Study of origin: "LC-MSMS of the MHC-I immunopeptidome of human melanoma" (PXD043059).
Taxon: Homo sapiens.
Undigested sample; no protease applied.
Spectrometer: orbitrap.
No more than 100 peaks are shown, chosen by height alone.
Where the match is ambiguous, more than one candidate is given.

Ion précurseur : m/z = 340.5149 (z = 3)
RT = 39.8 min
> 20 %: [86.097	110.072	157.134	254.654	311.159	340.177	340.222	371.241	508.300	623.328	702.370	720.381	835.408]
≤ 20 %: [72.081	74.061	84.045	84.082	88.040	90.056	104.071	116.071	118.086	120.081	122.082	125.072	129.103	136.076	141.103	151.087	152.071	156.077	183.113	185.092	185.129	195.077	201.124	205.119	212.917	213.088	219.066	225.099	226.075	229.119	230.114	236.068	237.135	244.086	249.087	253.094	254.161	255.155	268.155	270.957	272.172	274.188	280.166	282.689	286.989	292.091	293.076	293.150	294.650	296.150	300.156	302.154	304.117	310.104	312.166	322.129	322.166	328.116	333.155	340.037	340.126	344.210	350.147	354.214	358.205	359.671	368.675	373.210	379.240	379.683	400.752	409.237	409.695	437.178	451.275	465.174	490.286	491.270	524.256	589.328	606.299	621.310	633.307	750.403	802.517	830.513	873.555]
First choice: ALDPDHPRV (secure, 99%)
Formula: C44H70N14O14; Monoisotopic mass: 1018.5196 Da; Precursor error: +3.2 ppm; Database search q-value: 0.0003; From protein: Nephrocystin-3 (NPHP3, Q7Z494); Residues: 976-984; Organism: Homo sapiens; Neutral mass: 1018.523 Da; Stretches of unproven order: A1-L2
Fragment assignments: 72.081 imm. V, 86.097 imm. L/I, 88.040 imm. D, 110.072 imm. H, 118.086 y1, 157.134 a2, 185.092 int. DP-28, 185.129 b2, 201.124 int. LD-28, 213.088 int. DP, 225.099 int. DH-28, 229.119 int. LD, 253.094 int. DH, 254.161 int. PR, 254.654 y4^2, 255.155 y4^2+i, 274.188 y2, 300.156 b3, 312.166 y5^2, 328.116 int. DPD, 350.147 int. PDH, 354.214 y3-17, 371.241 y3, 409.695 y7-17^2, 465.174 int. DPDH, 491.270 y4-17, 508.300 y4, 606.299 y5-17, 623.328 y5, 702.370 y6-18, 720.381 y6, 835.408 y7